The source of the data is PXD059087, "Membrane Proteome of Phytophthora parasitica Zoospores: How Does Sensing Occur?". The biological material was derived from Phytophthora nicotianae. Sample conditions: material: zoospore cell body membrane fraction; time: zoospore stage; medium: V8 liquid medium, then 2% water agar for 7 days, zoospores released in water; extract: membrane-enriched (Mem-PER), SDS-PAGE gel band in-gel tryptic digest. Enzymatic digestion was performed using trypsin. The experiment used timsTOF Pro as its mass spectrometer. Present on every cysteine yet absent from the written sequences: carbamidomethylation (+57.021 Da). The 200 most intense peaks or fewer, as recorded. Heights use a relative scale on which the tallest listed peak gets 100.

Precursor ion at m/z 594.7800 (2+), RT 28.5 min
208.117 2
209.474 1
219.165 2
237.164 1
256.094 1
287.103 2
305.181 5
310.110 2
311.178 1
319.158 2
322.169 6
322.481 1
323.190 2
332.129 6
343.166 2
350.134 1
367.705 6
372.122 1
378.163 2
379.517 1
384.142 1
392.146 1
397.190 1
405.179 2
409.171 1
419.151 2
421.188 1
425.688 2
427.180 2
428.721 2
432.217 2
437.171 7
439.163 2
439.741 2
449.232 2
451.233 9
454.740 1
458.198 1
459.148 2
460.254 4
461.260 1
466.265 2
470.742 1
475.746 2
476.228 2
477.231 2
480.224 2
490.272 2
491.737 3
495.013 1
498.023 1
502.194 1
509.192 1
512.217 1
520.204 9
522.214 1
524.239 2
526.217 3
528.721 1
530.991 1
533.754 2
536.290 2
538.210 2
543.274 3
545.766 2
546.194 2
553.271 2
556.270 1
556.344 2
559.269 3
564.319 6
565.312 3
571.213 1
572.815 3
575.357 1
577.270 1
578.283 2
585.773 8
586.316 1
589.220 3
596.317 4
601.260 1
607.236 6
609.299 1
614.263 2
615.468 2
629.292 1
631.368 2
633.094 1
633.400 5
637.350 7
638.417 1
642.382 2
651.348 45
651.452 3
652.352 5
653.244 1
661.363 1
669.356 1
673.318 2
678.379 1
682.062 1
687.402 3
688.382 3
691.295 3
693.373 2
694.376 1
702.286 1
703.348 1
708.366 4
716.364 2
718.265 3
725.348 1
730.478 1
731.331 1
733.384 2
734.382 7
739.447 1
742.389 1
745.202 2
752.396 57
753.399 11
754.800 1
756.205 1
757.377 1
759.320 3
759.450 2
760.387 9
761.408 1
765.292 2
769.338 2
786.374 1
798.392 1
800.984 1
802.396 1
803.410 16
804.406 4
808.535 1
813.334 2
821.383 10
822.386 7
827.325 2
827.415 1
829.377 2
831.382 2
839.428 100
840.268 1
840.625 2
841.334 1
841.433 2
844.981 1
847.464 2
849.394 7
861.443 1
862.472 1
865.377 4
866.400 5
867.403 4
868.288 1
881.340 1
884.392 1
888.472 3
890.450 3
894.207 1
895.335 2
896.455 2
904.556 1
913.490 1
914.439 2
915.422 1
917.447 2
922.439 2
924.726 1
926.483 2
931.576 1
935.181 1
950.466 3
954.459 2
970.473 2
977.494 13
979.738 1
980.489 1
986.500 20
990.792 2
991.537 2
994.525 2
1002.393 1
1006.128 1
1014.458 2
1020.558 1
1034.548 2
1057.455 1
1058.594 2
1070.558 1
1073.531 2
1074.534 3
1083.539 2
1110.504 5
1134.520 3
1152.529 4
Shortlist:
  DSFSTSIEFR (very strong, 99%)
Modifications: none
Chemical formula: C52H77N13O19
Matched intensity: 45%
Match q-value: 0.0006
Observed mass: 1187.545 Da
Residues the ladder does not order: E8-F9
What each peak is: 332.129 (b3-H2O), 350.134 (b3), 409.171 (a4), 419.151 (b4-H2O), 437.171 (b4), 451.233 (y3), 520.204 (b5-H2O), 538.210 (b5), 564.319 (y4), 585.773 (p-H2O^2+), 607.236 (b6-H2O), 651.348 (y5), 652.352 (y5 iso1), 734.382 (y6-H2O), 752.396 (y6), 753.399 (y6 iso1), 839.428 (y7), 986.500 (y8), 1014.458 (b9), 1073.531 (y9), 1074.534 (y9 iso1)